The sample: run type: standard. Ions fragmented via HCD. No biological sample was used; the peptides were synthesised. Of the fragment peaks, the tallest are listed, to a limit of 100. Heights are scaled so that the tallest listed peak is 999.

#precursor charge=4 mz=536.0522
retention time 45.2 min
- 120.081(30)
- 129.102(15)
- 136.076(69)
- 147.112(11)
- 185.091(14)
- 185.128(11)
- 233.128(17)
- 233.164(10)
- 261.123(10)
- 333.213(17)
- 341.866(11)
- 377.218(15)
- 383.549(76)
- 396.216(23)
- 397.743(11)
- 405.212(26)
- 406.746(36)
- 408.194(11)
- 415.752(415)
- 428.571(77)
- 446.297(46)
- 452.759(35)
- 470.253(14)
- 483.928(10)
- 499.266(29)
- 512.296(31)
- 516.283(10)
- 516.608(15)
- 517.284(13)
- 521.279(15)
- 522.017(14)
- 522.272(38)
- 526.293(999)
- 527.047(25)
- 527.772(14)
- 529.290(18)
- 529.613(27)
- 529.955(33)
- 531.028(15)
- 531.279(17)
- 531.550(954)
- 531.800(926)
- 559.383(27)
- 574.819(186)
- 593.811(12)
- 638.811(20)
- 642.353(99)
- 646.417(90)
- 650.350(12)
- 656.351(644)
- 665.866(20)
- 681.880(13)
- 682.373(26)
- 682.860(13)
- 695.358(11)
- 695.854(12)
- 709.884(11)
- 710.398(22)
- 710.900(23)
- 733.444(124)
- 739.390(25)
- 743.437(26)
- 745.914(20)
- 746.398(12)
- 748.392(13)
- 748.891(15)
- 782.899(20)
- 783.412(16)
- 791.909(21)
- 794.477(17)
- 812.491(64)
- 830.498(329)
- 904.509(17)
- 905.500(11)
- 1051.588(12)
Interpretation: AGQRQHLLFPYPSSILSVK
Chance of being right: 0.99
Modified residues: none
Intensity explained: 87%
Bond coverage: 11 of 18
Measured neutral mass: 2140.180 Da
Fragment annotation: 147.112 = y1, 333.213 = y3, 446.297 = y4, 559.383 = y5, 646.417 = y6, 733.444 = y7, 830.498 = y8, 415.752 = y8 2+, 396.216 = b7 2+, 904.509 = b8, 452.759 = b8 2+, 1051.588 = b9, 526.293 = b9 2+, 574.819 = b10 2+, 383.549 = b10 3+, 656.351 = b11 2+, 470.253 = b12 3+, 748.392 = b13 2+, 499.266 = b13 3+, 791.909 = b14 2+, 129.102 = y1-H2O, 812.491 = y8-H2O, 406.746 = y8-H2O 2+, 517.284 = b9-H2O 2+, 739.390 = b13-H2O 2+, 782.899 = b14-H2O 2+, 531.550 = precursor-H2O 4+, 531.800 = precursor-NH3 4+, 185.091 = int PS, 233.128 = int PY-CO, 261.123 = int PY, 408.194 = int FPY, 521.279 = int LFPY, 120.081 = immonium F, 136.076 = immonium Y, 748.891 = b13 2+ 13C